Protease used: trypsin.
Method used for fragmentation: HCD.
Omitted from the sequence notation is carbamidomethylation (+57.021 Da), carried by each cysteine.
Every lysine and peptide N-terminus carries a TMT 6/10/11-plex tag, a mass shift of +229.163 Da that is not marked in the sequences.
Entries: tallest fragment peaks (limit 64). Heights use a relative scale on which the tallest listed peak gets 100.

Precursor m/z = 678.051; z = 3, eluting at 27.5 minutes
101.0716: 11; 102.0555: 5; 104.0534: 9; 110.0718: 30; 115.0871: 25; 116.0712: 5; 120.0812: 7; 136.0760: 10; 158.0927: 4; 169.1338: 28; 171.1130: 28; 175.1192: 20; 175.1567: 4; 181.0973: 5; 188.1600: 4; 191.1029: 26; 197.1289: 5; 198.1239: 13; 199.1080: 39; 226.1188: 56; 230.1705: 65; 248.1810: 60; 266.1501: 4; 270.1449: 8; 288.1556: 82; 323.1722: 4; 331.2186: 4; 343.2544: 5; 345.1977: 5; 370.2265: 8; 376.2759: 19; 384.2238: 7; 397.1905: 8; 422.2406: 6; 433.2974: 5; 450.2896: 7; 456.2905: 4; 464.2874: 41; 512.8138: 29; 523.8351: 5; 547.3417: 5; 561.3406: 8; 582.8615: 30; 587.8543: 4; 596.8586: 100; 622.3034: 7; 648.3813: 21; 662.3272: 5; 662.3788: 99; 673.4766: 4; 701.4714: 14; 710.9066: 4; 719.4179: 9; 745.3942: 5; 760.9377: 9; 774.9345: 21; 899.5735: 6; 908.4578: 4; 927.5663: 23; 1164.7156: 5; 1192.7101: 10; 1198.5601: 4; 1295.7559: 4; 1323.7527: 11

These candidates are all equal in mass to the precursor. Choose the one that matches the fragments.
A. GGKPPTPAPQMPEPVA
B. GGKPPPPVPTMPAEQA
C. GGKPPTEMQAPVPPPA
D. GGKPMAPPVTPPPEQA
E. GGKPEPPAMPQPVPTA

Which one? E, GGKPEPPAMPQPVPTA.

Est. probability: 0.99
Fragment ions:
101.0716  imm Q
102.0555  imm E
104.0534  imm M
169.1338  internal PV-CO
171.1130  internal PT-CO
181.0973  internal PT-H2O
191.1029  y2
197.1289  internal PV
198.1239  internal PQ-CO
199.1080  internal PT
226.1188  internal PQ
230.1705  whole tag
266.1501  internal PPA
270.1449  y3-H2O
288.1556  y3
323.1722  internal PQP
397.1905  internal PPAM
422.2406  internal PQPV
464.2874  b5^2+
512.8138  b6^2+
561.3406  b7^2+
587.8543  b8-H2O^2+
596.8586  b8^2+
622.3034  internal PPAMPQ
662.3788  b9^2+
673.4766  a3
701.4714  b3
710.9066  b10^2+
774.9345  b11^2+
899.5735  a5
927.5663  b5
1164.7156  a8
1192.7101  b8
1295.7559  a9
1323.7527  b9